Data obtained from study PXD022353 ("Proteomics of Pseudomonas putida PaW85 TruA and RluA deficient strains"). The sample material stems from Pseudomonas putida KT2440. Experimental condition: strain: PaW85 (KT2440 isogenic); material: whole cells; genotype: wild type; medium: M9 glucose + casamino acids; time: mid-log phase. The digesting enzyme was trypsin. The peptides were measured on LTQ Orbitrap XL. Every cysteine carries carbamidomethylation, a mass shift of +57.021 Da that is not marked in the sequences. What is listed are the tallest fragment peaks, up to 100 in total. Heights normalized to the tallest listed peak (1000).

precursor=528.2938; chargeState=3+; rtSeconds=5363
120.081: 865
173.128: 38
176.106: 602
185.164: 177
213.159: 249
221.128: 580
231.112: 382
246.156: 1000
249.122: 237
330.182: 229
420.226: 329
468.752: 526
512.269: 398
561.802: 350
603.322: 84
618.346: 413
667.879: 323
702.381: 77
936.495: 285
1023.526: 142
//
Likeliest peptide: FTVLVSPHVNKDAR - 0.99
Mods: none | Molecular formula: C71H115N21O20 | Protein: Small ribosomal subunit protein uS10 (rpsJ, Q88QN6) | Position in protein: 49-62 | Protein's organism: Pseudomonas putida | Neutral mass: 1581.860 Da
Matched peaks:
* 120.081 = Imm-F
* 185.164 = int. VL-CO
* 213.159 = int. VL
* 221.128 = a2
* 231.112 = b2-H2O
* 246.156 = y2
* 249.122 = b2
* 330.182 = b3-H2O
* 420.226 = y7++
* 468.752 = y8++
* 512.269 = y9++
* 561.802 = y10++
* 603.322 = y5
* 618.346 = y11++
* 667.879 = y12++
* 702.381 = y6
* 936.495 = y8
* 1023.526 = y9